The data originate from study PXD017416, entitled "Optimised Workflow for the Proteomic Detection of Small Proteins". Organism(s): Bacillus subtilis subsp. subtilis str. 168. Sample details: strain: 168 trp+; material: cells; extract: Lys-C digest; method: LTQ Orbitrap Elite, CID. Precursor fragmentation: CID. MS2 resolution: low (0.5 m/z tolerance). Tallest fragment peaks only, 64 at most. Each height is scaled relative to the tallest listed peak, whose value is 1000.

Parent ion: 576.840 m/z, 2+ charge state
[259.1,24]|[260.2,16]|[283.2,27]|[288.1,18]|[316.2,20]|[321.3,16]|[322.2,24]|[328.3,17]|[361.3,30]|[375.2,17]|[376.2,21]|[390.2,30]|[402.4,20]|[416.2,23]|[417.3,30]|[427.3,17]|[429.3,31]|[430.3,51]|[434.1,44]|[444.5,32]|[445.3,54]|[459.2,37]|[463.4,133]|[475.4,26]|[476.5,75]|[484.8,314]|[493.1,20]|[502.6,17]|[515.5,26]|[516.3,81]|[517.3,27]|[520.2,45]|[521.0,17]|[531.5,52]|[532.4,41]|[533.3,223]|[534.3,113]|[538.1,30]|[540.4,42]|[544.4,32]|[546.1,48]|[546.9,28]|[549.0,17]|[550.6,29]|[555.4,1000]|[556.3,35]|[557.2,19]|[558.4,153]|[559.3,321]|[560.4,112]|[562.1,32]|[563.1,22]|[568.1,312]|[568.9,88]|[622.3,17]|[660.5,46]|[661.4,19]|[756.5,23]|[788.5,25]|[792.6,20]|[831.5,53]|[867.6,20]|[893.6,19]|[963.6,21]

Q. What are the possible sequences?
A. LAHK(+43.01)EGLTLK
Assignment confidence: 90%

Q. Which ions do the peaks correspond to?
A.
361.3	y3
531.5	y5
660.5	y6
831.5	y7
484.8	y8^2
322.2	b3
792.6	b7
475.4	b4-H2O
568.1	p-H2O^2

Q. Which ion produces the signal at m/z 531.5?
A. The peak at m/z 531.5 is the ion y5, which here means the last 5 residues (GLTLK), charge 1+.